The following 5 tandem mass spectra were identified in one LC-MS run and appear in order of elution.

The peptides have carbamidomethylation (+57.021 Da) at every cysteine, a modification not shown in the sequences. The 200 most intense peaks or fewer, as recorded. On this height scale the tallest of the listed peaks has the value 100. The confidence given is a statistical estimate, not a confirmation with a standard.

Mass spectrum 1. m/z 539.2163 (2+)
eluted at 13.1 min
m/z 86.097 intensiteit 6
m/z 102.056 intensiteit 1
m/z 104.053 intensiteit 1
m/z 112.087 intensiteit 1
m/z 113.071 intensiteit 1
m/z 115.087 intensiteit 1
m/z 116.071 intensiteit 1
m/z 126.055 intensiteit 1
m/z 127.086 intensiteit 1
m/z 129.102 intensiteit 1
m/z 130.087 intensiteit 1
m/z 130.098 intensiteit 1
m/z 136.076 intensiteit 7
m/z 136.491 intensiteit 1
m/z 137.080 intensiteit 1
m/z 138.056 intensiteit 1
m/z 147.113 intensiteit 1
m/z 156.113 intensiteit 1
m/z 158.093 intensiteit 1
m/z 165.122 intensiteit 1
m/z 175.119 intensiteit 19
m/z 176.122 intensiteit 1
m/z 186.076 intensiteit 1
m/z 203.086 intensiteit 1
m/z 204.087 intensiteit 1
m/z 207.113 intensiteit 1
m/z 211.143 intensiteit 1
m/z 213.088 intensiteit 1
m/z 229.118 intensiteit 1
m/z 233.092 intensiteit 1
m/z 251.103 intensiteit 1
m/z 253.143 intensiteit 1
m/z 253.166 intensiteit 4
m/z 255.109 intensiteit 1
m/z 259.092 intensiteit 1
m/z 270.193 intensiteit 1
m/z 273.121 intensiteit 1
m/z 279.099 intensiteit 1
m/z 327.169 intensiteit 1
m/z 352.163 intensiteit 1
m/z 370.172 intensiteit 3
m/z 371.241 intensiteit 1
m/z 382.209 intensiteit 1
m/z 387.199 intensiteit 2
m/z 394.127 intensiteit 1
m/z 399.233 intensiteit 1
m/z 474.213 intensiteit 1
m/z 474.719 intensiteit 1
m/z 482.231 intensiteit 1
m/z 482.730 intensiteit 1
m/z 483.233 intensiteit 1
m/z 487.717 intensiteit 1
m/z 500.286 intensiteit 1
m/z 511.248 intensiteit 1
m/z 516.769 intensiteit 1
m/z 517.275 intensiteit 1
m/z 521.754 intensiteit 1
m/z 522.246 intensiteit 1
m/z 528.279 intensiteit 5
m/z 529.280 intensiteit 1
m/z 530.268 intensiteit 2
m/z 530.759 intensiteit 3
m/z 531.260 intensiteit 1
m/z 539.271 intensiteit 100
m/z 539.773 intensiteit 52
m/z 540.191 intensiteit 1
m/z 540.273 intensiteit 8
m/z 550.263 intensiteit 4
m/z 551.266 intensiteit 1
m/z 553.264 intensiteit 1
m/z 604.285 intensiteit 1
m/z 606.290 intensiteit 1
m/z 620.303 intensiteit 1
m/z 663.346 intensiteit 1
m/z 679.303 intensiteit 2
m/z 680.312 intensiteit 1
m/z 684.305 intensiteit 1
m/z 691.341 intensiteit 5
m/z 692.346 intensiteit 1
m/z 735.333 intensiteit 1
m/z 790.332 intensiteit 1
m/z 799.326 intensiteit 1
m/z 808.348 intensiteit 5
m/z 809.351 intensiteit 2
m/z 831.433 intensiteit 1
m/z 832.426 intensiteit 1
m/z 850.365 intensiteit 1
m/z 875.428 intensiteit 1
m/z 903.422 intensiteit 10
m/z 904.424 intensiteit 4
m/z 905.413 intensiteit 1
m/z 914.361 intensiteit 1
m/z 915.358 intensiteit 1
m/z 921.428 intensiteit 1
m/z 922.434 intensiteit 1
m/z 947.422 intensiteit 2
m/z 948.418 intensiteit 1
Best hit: YDDMASTM(ox)K (prob. 90%)
Calculated mass: 1076.4154 Da
Protein: 14-3-3 protein zeta (NEZAVI_LOCUS13507, A0A9P0MVN1)
Location: 21-29
Order taken from the database: S6-M8
Annotated peaks:
136.076  imm Y
251.103  a2
735.333  y7-CH4SO
914.361  y8
394.127  b3
799.326  y7
850.365  y8-CH4SO
279.099  b2
553.264  y5
129.102  y1-H2O
147.113  y1
915.358  y8+i
482.231  y4
137.080  imm Y+i
684.305  y6
104.053  imm M
130.087  y1-NH3

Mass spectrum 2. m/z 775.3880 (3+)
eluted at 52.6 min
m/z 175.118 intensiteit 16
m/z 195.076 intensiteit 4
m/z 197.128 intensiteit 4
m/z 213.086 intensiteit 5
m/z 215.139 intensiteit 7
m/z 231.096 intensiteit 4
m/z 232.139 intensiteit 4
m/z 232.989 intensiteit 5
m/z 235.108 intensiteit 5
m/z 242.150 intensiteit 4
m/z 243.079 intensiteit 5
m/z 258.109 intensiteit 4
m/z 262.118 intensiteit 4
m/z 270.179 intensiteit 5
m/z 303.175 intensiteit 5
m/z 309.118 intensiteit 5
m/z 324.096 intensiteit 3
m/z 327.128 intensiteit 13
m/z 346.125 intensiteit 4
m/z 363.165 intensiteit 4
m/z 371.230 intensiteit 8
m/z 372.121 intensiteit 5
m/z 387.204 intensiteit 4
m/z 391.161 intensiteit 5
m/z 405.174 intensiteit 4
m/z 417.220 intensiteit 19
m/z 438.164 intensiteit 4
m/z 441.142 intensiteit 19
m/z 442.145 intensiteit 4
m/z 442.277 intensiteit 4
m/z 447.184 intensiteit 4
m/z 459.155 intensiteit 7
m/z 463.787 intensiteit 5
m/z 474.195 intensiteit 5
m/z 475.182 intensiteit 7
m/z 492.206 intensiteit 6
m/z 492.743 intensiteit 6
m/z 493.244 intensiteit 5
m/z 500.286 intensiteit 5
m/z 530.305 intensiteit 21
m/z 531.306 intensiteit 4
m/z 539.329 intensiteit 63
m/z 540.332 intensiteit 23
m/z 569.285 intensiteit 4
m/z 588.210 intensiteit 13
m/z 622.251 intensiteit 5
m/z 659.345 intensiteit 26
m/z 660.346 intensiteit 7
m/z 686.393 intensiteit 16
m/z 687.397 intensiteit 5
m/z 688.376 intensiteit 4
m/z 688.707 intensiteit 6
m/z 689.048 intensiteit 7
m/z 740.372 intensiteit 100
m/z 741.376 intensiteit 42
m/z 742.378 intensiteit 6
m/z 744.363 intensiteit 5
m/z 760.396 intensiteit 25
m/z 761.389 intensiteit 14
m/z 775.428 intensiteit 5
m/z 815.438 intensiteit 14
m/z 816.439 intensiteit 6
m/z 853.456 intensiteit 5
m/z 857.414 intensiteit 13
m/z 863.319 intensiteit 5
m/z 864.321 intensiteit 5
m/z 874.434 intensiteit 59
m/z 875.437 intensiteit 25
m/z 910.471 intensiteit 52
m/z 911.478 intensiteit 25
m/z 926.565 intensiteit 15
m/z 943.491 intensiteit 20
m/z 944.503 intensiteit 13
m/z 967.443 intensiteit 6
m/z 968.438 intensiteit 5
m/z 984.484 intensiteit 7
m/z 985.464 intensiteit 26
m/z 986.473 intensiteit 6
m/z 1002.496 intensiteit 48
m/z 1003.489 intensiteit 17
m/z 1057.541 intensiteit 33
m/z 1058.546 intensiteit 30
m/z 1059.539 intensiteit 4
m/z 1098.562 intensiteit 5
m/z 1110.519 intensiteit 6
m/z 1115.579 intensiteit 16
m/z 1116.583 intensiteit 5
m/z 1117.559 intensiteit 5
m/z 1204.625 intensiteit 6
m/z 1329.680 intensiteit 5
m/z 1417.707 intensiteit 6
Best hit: GVITFNEFSDVIQNTELNQR (prob. 99%)
Calculated mass: 2323.1444 Da
Order taken from the database: G1-I3, F5-E7, F8-S9
Annotated peaks:
874.434  y7
1002.496  y8
985.464  y8-NH3
659.345  y5
760.396  y6
875.437  y7+i
530.305  y4
417.220  y3
1115.579  y9
175.118  y1
761.389  b7
857.414  y7-NH3
371.230  b4
660.346  y5+i
984.484  y8-H2O
1110.519  b10
986.473  y8-NH3+i
492.743  y8-H2O^2
1116.583  y9+i
1329.680  y11
270.179  b3
744.363  b7-NH3
500.286  b5-H2O
1098.562  y9-NH3
493.244  y8-H2O^2+i
303.175  y2
391.161  internal-FNE
531.306  y4+i
363.165  internal-TFN
Likely co-fragmented peptide: ETNFFGIPAYSFR (2+, m/z 774.88): b2 231.096, b4 492.206, y6 740.372, y7 853.456, y9 1057.541

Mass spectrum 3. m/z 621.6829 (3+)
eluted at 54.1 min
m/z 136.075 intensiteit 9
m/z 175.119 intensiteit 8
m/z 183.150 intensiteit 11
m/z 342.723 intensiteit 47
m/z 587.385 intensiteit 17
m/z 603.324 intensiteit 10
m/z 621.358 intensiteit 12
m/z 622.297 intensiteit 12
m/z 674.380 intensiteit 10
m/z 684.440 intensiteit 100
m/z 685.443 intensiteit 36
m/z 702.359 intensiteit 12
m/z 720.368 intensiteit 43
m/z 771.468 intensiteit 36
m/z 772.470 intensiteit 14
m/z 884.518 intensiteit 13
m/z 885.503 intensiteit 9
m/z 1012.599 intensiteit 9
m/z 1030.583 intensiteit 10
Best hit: LPFFNTITSASPTVLVR (prob. 90%)
Calculated mass: 1862.0302 Da
Protein: Transmembrane protein 11, mitochondrial (NEZAVI_LOCUS9086, A0A9P0MR65)
Location: 126-142
Order taken from the database: L1-T6, T8-A10, T13-V16
Annotated peaks:
684.440  y6
342.723  y6^2
720.368  b6
685.443  y6+i
771.468  y7
587.385  y5
772.470  y7+i
702.359  b6-H2O
183.150  a2
1030.583  y10
175.119  y1

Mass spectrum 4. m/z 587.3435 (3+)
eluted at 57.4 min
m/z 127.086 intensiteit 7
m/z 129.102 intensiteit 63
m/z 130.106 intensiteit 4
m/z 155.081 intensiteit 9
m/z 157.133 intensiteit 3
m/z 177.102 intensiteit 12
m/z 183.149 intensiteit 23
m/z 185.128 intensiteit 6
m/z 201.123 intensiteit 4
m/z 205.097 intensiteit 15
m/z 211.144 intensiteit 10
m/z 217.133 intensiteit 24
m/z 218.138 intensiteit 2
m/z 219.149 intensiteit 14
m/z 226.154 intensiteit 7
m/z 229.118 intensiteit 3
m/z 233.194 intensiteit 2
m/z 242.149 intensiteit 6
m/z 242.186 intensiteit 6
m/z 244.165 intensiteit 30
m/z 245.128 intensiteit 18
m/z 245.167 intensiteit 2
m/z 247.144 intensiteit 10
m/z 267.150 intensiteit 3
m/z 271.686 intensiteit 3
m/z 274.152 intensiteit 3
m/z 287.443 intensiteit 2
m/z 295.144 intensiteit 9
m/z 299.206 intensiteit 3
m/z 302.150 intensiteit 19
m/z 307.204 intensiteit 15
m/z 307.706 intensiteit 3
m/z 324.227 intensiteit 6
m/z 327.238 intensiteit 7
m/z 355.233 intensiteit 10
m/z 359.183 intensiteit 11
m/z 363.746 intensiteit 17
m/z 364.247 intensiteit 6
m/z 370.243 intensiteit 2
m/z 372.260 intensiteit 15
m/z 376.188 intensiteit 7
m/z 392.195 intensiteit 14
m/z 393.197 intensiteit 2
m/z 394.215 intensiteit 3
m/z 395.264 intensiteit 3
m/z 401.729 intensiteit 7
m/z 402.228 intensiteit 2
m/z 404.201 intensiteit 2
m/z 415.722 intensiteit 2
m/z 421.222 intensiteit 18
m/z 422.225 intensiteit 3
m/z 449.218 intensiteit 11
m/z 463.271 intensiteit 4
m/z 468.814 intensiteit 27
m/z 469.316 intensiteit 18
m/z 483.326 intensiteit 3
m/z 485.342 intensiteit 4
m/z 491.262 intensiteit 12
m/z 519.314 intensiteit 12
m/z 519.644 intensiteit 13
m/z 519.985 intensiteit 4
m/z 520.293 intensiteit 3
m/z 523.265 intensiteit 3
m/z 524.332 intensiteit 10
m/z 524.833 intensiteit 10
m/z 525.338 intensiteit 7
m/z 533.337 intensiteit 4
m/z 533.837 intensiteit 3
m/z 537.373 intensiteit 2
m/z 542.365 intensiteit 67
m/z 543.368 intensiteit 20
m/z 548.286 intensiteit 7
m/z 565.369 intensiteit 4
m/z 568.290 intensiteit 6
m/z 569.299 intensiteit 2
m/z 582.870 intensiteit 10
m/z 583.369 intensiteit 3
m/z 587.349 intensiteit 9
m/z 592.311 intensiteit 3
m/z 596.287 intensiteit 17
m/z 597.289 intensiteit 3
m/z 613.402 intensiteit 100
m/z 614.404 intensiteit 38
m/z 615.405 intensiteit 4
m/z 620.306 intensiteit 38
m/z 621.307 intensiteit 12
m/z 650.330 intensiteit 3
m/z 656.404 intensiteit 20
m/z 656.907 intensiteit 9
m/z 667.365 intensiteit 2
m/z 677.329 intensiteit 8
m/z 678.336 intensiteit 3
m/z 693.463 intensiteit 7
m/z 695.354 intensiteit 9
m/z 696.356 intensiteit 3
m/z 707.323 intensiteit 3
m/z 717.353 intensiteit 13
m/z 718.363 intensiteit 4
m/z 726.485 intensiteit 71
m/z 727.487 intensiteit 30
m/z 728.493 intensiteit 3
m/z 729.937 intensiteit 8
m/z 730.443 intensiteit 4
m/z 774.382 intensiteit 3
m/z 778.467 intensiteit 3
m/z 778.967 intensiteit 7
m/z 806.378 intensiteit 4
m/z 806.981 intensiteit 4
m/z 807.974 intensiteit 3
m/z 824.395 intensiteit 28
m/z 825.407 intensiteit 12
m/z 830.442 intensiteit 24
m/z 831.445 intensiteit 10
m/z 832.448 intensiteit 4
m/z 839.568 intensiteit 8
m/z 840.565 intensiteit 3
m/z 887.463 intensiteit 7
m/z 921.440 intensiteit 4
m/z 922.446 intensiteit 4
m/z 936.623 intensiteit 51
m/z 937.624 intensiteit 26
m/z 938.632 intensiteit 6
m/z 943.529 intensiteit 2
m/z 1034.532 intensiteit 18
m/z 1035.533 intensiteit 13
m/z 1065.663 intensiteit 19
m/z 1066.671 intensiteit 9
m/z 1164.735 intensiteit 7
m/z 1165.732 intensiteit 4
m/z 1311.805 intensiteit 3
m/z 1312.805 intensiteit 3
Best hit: FGPFFVEPIIAGLKPK (prob. 99%)
Calculated mass: 1759.0073 Da
Protein: Proteasome subunit beta (NEZAVI_LOCUS12772, A0A9P0HLS9)
Location: 100-115
Order taken from the database: P15-K16
Annotated peaks:
613.402  y6
726.485  y7
542.365  y5
129.102  y1-H2O
936.623  y9
614.404  y6+i
620.306  internal-PFFVE
727.487  y7+i
244.165  y2
824.395  b7
468.814  y9^2
937.624  y9+i
217.133  internal-PF-CO
183.149  internal-PI-CO
543.368  y5+i
656.404  y12^2
302.150  b3
1065.663  y10
469.316  y9^2+i
421.222  a4
1034.532  b9
245.128  internal-PF
596.287  b5
363.746  y7^2
307.204  y6^2
372.260  y3
205.097  b2
392.195  internal-PFF
219.149  internal-FV-CO
1035.533  b9+i
519.644  y14^3+i
621.307  internal-PFFVE+i
491.262  internal-PFFV
519.314  y14^3
177.102  a2
449.218  b4
211.144  internal-PI
247.144  internal-FV
524.833  y10-H2O^2+i
582.870  y11^2
524.332  y10-H2O^2
355.233  y3-NH3
656.907  y12^2+i
155.081  internal-GP
295.144  internal-FF
695.354  b6
1066.671  y10+i
839.568  y8
729.937  y13^2
127.086  internal-GP-CO
226.154  y2-H2O
376.188  internal-FVE
1164.735  y11
525.338  y10-H2O^2+2i
568.290  a5
324.227  internal-PII
938.632  y9+2i
242.149  internal-IAG
185.128  internal-IA
242.186  internal-LK
364.247  y7^2+i
921.440  b8
533.337  y10^2
565.369  internal-PIIAGL
485.342  y4
1165.732  y11+i
730.443  y13^2+i
201.123  internal-VE-CO
806.981  y15^2
922.446  b8+i
615.405  y6+2i
806.378  b7-H2O
130.106  y1-H2O+i
267.150  internal-FF-CO
395.264  internal-PIIA
274.152  a3
307.706  y6^2+i
229.118  internal-VE
1311.805  y12
840.565  y8+i
1312.805  y12+i
583.369  y11^2+i
728.493  y7+2i
271.686  y5^2
157.133  internal-IA-CO
533.837  y10^2+i
422.225  a4+i
696.356  b6+i
778.467  y14^2
597.289  b5+i
299.206  internal-GLK
370.243  internal-AGLK
218.138  internal-PF-CO+i
393.197  internal-PFF+i
245.167  y2+i

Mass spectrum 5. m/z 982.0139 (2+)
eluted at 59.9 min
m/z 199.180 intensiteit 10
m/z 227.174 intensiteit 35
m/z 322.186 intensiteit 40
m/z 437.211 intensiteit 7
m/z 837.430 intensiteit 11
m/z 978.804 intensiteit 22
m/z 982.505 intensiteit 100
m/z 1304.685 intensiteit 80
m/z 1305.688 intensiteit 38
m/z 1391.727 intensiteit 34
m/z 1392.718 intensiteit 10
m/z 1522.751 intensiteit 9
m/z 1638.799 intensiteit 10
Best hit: LLVDMSPEQLTSVIDFR (prob. 90%)
Calculated mass: 1962.0132 Da
Protein: Mitochondrial enolase superfamily member 1 (NEZAVI_LOCUS1792, A0A9P0E2N9)
Location: 136-152
Order taken from the database: V3-D4, P7-L10, T11-I14, F16-R17
Annotated peaks:
1304.685  y11
322.186  y2
1305.688  y11+i
227.174  b2
1391.727  y12
837.430  y7
199.180  a2
1522.751  y13
437.211  y3

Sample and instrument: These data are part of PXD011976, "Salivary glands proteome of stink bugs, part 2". The biological source of the sample is Nezara viridula. Experimental condition: material: salivary glands; sex and stage: mature female; extract: soluble protein extract, trypsin digest. Enzyme used for proteolysis: trypsin. MS instrument: Q Exactive Plus.